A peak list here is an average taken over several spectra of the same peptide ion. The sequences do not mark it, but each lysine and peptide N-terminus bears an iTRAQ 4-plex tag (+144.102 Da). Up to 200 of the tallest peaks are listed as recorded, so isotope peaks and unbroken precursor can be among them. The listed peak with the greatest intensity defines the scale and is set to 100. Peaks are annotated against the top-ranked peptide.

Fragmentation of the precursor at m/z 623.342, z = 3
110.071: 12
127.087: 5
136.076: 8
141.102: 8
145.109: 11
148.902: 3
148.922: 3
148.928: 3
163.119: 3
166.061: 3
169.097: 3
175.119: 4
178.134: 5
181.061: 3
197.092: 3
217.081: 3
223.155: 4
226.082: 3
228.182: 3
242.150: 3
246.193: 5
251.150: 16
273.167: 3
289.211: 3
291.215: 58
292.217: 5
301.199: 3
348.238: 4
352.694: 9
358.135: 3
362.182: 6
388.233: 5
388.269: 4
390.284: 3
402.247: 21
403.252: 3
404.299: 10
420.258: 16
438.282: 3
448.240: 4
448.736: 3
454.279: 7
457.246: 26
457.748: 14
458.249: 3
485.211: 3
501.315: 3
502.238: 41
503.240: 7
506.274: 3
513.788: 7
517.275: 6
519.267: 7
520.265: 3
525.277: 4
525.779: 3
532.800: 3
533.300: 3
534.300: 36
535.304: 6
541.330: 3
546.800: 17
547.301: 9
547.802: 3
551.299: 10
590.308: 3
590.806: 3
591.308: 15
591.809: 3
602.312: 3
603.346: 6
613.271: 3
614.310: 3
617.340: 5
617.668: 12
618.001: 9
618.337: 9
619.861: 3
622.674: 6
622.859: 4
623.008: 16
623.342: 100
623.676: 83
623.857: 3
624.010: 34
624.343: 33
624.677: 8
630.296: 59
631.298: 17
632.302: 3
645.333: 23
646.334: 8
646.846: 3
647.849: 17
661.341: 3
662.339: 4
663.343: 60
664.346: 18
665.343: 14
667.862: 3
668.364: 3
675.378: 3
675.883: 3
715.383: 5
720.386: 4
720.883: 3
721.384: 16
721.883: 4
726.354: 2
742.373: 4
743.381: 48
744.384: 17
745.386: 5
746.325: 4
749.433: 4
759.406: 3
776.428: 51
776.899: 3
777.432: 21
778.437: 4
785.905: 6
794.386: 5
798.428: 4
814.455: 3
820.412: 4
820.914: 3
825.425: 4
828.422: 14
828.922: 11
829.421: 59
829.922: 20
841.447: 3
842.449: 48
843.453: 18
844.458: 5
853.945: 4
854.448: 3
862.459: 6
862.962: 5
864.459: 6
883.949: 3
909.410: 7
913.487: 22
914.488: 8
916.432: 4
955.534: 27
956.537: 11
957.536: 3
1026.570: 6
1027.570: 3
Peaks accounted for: Imm-H (110.071) | whole tag (145.109) | IH-28 internal (223.155) | QL internal (242.150) | IH internal (251.150) | b1 (273.167) | y1 (291.215) | y1 13C (292.217) | NDQ internal (358.135) | y2-18 (402.247) | y2-18 13C (403.252) | y2 (420.258) | y6-18^2+ (448.240) | y6-17^2+ (448.736) | y6^2+ (457.246) | y6^2+ 13C (457.748) | y6^2+ 13C2 (458.249) | b3-17 (485.211) | b3 (502.238) | b3 13C (503.240) | y7^2+ (513.788) | y3-17 (517.275) | y3 (534.300) | y3 13C (535.304) | b8^2+ (546.800) | b8^2+ 13C (547.301) | b8^2+ 13C2 (547.802) | b9^2+ (603.346) | b4-17 (613.271) | precursor-18^3+ (617.340) | precursor-17^3+ (617.668) | precursor-17^3+ 13C (618.001) | precursor-17^3+ 13C2 (618.337) | y9^2+ (619.861) | precursor^3+ (623.342) | precursor^3+ 13C (623.676) | precursor^3+ 13C2 (624.010) | precursor^3+ 13C3 (624.343) | b4 (630.296) | b4 13C (631.298) | b4 13C2 (632.302) | y4-18 (645.333) | y4-18 13C (646.334) | y4 (663.343) | y4 13C (664.346) | y4 13C2 (665.343) | b10^2+ (667.862) | b10^2+ 13C (668.364) | y10-17^2+ (675.378) | y10-17^2+ 13C (675.883) | a5 (715.383) | b5-17 (726.354) | b5 (743.381) | b5 13C (744.384) | b5 13C2 (745.386) | y5-17 (759.406) | y5 (776.428) | y5 13C (777.432) | y5 13C2 (778.437) | y12^2+ (798.428) | a6 (814.455) | b6-17 (825.425) | b6 (842.449) | b6 13C (843.453) | b6 13C2 (844.458) | y6 (913.487) | y6 13C (914.488) | b7 (955.534) | b7 13C (956.537) | b7 13C2 (957.536) | y7 (1026.570) | y7 13C (1027.570)
Proposed peptides:
#1 QNDQLVIHLENEK: 99%
Elemental formula: C75[13C]6H134N22[15N]2O26; Intensity explained: 72%; Bond coverage: 11 of 12; Order not fixed by the main ion series: N2-D3

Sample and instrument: The sample analysed here came from Plasmodium falciparum. Ions fragmented via HCD.